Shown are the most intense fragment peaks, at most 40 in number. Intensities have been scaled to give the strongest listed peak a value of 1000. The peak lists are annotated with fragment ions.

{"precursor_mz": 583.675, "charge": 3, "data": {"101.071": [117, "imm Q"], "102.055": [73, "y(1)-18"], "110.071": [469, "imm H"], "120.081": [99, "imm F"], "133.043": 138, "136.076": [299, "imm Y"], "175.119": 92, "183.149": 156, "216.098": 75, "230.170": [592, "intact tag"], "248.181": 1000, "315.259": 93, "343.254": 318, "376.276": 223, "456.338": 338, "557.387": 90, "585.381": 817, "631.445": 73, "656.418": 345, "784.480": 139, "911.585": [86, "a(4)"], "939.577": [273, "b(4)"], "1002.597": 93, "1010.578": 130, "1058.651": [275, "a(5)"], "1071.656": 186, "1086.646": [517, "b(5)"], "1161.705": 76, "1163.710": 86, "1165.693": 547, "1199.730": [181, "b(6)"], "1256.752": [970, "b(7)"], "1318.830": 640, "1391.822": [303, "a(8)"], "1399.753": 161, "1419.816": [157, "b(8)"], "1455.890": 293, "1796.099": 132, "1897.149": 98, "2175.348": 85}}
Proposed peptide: (+229.16)-K(+229.16)HSQFIGYPIT (70%); or (+229.16)-K(+229.16)HSQFLGYPIT (25%)

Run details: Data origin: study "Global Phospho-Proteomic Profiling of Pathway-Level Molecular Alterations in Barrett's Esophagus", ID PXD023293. The sample comes from Homo sapiens. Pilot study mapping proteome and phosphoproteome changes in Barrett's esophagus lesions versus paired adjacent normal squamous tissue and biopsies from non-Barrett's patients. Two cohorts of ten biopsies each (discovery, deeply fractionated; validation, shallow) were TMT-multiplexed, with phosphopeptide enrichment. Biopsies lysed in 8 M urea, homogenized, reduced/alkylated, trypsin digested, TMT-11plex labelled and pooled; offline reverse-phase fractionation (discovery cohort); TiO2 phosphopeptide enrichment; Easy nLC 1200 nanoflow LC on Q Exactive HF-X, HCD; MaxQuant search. Sample details: material: esophageal biopsy; multiplexed: Barrett's esophagus, paired adjacent normal and non-Barrett's control biopsies. Cleavage enzyme: trypsin. Analysis was carried out on Q Exactive HF-X. The software merged each recognised isotope cluster into one peak at charge 1.